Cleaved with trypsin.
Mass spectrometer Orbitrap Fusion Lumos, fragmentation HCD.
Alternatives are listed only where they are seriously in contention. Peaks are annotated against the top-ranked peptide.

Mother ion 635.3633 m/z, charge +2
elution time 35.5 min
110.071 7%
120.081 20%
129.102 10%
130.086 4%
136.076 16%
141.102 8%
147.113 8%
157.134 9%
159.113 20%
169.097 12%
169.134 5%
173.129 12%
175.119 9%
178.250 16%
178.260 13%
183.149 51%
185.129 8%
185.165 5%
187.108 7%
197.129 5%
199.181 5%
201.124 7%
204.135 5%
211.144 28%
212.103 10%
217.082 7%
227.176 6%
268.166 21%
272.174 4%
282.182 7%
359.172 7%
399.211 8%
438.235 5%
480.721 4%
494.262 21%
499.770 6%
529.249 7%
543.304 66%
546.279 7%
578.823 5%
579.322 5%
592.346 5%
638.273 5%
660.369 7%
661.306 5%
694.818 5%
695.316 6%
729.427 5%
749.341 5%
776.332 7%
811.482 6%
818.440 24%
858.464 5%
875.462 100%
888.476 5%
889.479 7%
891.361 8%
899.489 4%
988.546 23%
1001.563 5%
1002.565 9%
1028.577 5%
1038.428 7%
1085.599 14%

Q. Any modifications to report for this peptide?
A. No, nothing to report.

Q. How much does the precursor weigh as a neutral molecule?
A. 1268.712 Da, from (m/z − 1.00728) × 2.

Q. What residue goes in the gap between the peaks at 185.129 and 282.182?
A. That is a gap of 97.053, so it matches proline (P) (residue mass 97.053).

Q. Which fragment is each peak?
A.
147.113,y(1) +K
494.262,y(4) +PSY
818.440,y(7) +PLN
875.462,y(8) +G
438.235,y(8)^2
988.546,y(9) +L
1085.599,y(10) +P
543.304,y(10)^2
578.823,y(11)^2 +A
185.129,b(2) +LA
282.182,b(3) +P
129.102,y(1)-H2O
130.086,y(1)-NH3
157.134,a(2)
141.102,internal AP-CO
169.097,internal AP
183.149,internal PL-CO
211.144,internal PL
212.103,internal NP
268.166,internal PLG
592.346,internal PLGPLN
136.076,immonium Y
579.322,y(11)^2 13C

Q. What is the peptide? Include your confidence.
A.
#1 LAPLGPLNPSYK, probability 99%